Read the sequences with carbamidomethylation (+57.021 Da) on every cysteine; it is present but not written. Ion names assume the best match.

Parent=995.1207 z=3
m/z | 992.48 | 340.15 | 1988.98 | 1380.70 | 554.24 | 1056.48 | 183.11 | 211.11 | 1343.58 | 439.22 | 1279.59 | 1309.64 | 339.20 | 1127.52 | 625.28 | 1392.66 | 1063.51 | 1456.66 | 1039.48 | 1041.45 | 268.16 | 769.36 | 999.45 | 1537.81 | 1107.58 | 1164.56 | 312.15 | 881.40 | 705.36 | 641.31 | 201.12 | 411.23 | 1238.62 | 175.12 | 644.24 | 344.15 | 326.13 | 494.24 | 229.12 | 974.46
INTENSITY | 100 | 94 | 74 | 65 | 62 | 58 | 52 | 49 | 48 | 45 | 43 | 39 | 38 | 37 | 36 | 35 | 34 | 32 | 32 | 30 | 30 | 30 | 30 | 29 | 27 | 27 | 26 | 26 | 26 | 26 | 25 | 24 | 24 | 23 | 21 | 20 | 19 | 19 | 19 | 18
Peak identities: 175.12 [y1], 183.11 [a2], 201.12 [internal VE-28], 211.11 [b2], 229.12 [internal VE], 312.15 [a3], 326.13 [internal EVD-18], 340.15 [b3], 344.15 [internal EVD], 439.22 [b4], 494.24 [y4], 554.24 [b5], 625.28 [b6], 641.31 [y5], 705.36 [y6-64], 769.36 [y6], 881.40 [b8], 992.48 [y9-64], 999.45 [y8], 1056.48 [y9], 1063.51 [y10-64], 1127.52 [y10], 1164.56 [y11-64], 1279.59 [y12-64], 1343.58 [y12], 1456.66 [y13]
Interpretation: [Gln->pyro-Glu]-QVEVDAQQCMLEILDTAGTEQFTAM[Oxidation]R (prob. 0.99)
Mods: cyclisation to pyroglutamate on the N-terminus and oxidation on M25
Theoretical neutral mass: 2982.3409 Da
Matched intensity: 67%
Backbone bonds with an ion: 15 of 25
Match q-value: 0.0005
Species: Cricetulus griseus
Residues the ladder does not order: Q1-V2, C9-I13, D15-T16, T19-E20, T23-M25

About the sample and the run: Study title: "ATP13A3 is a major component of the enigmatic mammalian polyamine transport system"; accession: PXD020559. The sample comes from Cricetulus griseus. The study asks why mutant Chinese hamster ovary cells (CHO-MG) take up less polyamine and resist the polyamine synthesis inhibitor MGBG. Label-free membrane proteomics compared four biological replicates each of wild-type CHO and CHO-MG cells, alongside genome sequencing and knockdown or complementation of ATP13A3. Recorded for this sample: strain: CHO cells; material: cells; extract: membrane fraction. Cleavage enzyme: trypsin. Which instrument? Q Exactive HF. Fragment peaks have been charge-reduced to 1+ wherever their charge could be determined.